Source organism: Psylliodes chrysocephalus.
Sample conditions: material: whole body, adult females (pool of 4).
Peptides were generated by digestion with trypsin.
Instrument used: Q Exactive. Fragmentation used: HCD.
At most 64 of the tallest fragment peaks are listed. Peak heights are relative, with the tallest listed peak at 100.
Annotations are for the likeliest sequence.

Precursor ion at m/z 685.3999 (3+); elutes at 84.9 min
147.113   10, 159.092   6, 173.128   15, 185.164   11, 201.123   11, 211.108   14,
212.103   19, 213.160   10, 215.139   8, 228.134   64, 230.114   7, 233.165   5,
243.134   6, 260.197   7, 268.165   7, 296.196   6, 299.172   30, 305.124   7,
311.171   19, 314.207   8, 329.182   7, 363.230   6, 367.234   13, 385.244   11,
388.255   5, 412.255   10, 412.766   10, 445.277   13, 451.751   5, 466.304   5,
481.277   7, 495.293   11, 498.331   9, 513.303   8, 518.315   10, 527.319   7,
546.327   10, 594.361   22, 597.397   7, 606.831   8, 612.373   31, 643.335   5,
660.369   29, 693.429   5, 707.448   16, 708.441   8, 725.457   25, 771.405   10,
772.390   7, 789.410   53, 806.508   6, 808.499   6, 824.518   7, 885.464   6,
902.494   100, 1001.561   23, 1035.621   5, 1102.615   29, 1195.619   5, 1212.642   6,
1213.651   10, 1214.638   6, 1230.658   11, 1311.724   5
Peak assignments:
147.113,y1
260.197,y2
388.255,y4
445.277,y5
546.327,y6
660.369,y7
789.410,y8
902.494,y9
451.751,y9^2+
1001.561,y10
1102.615,y11
228.134,b2
299.172,b3
412.255,b4
513.303,b5
612.373,b6
725.457,b7
824.518,b8
314.207,y3-17
643.335,y7-17
771.405,y8-18
772.390,y8-17
885.464,y9-17
1213.651,y12-17
606.831,y12-18^2+
1311.724,y13-18
211.108,b2-17
495.293,b5-18
594.361,b6-18
707.448,b7-18
806.508,b8-18
1035.621,b10-18
173.128,int TV-28
185.164,int VI-28
201.123,int TV
212.103,int QT-18
213.160,int VI
215.139,int LT
230.114,int QT
243.134,int IE
311.171,int VQT-18
329.182,int VQT
385.244,int ALTV
Candidates:
- VQALTVIVQTVIENTGGALK, 0.99
Calculated monoisotopic mass: 2053.1783 Da; Intensity explained: 83%; Cleavages seen: 17 of 19; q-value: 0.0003; Protein match: Fatty acid synthase (PSYICH_LOCUS15116, A0A9P0DBQ1); Residues: 1146-1165; Neutral mass: 2053.178 Da